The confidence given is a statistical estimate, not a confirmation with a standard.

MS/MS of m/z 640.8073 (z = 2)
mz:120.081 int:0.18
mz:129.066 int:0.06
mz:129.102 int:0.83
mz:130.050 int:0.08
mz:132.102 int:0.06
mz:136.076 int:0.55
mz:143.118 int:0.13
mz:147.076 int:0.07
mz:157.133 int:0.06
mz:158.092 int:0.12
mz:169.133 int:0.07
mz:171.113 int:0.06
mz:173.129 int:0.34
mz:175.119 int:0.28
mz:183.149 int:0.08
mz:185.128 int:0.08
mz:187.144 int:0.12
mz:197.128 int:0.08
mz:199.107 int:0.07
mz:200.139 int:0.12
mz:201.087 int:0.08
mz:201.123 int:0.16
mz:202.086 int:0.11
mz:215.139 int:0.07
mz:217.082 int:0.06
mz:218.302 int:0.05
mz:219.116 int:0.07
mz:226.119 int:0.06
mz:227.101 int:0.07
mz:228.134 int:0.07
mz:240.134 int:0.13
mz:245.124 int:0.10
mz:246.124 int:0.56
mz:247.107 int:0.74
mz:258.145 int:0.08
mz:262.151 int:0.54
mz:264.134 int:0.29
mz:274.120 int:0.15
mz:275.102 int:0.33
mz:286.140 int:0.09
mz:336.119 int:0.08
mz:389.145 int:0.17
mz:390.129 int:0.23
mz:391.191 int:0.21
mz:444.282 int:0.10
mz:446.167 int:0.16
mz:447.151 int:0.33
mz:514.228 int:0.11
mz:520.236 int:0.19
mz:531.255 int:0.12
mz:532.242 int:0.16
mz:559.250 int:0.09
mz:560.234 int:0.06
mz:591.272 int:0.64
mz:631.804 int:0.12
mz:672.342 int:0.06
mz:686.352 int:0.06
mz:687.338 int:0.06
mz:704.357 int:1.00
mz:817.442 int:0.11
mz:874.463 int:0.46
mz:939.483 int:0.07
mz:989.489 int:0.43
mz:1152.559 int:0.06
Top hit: QYDGILAEESR
Assignment confidence: confident
PTMs: none; Chemical formula: C54H85N15O21; Monoisotopic mass: 1279.6044 Da; Matched intensity: 59%; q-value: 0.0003; Residues the ladder does not order: none
Peak annotations: 704.357 (y6); 591.272 (y5); 136.076 (imm(Y)); 262.151 (y2); 874.463 (y8); 989.489 (y9); 447.151 (b4-17); 275.102 (b2-17); 264.134 (a2); 175.119 (y1); 390.129 (b3-17); 391.191 (y3); 520.236 (y4); 389.145 (b3-18); 446.167 (b4-18); 274.120 (b2-18); 143.118 (internal GI-28); 158.092 (y1-17); 631.804 (precursor-18^2+); 817.442 (y7); 245.124 (y2-17); 559.250 (b5-18); 286.140 (internal DGI); 336.119 (internal YDG); 201.087 (internal AE); 185.128 (internal LA); 560.234 (b5-17); 1152.559 (y10); 171.113 (internal GI); 686.352 (y6-18); 157.133 (internal LA-28); 217.082 (internal ES)

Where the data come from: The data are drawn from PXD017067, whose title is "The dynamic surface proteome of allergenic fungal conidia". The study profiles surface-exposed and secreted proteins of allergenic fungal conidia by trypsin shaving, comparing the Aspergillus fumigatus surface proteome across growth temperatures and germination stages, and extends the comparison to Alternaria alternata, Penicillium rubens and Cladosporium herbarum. Sample details: organism: Alternaria alternata; material: resting conidia. Digest: trypsin. Mass spectrometer: Q Exactive.